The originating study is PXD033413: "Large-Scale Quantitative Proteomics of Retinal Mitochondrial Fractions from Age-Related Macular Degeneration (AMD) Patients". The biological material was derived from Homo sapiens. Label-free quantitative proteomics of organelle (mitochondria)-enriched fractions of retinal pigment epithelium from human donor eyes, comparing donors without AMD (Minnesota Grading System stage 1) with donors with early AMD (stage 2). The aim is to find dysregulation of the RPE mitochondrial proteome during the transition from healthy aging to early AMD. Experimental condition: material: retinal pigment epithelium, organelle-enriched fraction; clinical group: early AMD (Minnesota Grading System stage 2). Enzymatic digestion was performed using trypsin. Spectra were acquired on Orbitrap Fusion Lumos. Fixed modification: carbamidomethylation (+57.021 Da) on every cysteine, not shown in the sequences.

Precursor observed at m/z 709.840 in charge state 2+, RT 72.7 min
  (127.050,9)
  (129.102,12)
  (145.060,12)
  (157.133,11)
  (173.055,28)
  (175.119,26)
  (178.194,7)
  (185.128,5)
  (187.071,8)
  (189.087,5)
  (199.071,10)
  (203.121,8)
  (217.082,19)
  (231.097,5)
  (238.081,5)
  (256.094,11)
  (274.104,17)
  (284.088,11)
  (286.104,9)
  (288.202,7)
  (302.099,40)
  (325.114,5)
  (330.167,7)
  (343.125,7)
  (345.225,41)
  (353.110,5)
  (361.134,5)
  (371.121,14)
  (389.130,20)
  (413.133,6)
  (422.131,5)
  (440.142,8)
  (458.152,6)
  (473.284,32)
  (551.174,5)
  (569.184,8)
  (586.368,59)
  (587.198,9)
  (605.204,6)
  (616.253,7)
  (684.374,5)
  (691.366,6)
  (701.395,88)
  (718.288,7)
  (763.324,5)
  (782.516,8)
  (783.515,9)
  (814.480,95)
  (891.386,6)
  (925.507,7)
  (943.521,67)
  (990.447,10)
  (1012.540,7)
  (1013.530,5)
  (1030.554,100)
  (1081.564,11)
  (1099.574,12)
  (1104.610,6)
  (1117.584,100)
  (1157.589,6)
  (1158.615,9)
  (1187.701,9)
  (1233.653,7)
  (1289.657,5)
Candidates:
1. N[+0.9840]GESSELDLQGIR	0.99
Modified residues: deamidation on N1 | Chemical formula: C57H95N17O25 | Monoisotopic mass: 1417.6685 Da | Explained intensity: 79% | Cleavages seen: 11 of 12 | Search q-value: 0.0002 | Species: Homo sapiens | Observed mass: 1417.665 Da
What each peak is:
145.060 → a2+
173.055 → b2+
175.119 → y1+
187.071 → int. GE
189.087 → int. ES-CO
199.071 → int. ES-H2O
217.082 → int. ES
274.104 → a3+
284.088 → b3-H2O+
288.202 → y2+
302.099 → b3+
330.167 → int. SEL
345.225 → y3+
361.134 → a4+
371.121 → b4-H2O+
389.130 → b4+
458.152 → b5-H2O+
473.284 → y4+
586.368 → y5+
587.198 → b6-H2O+
605.204 → b6+
684.374 → y6-NH3+
701.395 → y6+
718.288 → b7+
814.480 → y7+
925.507 → y8-H2O+
943.521 → y8+
1012.540 → y9-H2O+
1013.530 → y9-NH3+
1030.554 → y9+
1099.574 → y10-H2O+
1117.584 → y10+